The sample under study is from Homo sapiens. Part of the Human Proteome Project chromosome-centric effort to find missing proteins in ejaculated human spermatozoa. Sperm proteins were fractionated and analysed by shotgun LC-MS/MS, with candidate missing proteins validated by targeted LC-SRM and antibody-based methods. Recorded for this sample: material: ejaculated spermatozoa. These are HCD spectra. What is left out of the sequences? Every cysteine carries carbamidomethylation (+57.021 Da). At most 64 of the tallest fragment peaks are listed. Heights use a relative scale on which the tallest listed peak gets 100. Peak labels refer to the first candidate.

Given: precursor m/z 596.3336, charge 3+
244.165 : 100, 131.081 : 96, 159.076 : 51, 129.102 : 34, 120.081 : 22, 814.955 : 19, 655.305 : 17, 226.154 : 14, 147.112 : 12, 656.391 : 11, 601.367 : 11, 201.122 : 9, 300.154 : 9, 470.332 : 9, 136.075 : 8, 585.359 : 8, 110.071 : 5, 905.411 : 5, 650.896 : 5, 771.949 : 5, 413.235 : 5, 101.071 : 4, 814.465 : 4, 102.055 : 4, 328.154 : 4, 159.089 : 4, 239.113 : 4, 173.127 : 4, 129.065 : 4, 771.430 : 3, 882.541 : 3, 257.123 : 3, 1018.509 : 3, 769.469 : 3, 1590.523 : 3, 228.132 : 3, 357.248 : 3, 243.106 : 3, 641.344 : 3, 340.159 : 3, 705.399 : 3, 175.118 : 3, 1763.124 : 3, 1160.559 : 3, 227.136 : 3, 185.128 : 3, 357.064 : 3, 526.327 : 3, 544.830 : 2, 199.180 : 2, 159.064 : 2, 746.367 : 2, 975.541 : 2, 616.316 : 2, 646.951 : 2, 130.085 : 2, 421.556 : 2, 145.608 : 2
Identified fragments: [(129.10, "y1-H2O"), (130.09, "y1-NH3"), (131.08, "a2"), (147.11, "y1"), (159.08, "b2"), (185.13, "internal LA"), (226.15, "y2-H2O"), (227.14, "y2-NH3"), (244.17, "y2"), (300.15, "internal LAD"), (357.25, "y3"), (413.24, "internal DILA"), (470.33, "y4"), (585.36, "y5"), (656.39, "y6"), (769.47, "y7"), (814.96, "y15++"), (905.41, "b9"), (1018.51, "b10")]
Interpretation: SASSTN[Deamidated]LKDILADLIPK
Match confidence: 0.99
Chemical formula: C78H135N19O28; Monoisotopic mass: 1785.9724 Da; Intensity explained: 69%; Cleavages seen: 9 of 16; From protein: Citrate synthase, mitochondrial (CS, O75390); Protein positions: 27-43; Protein's organism: Homo sapiens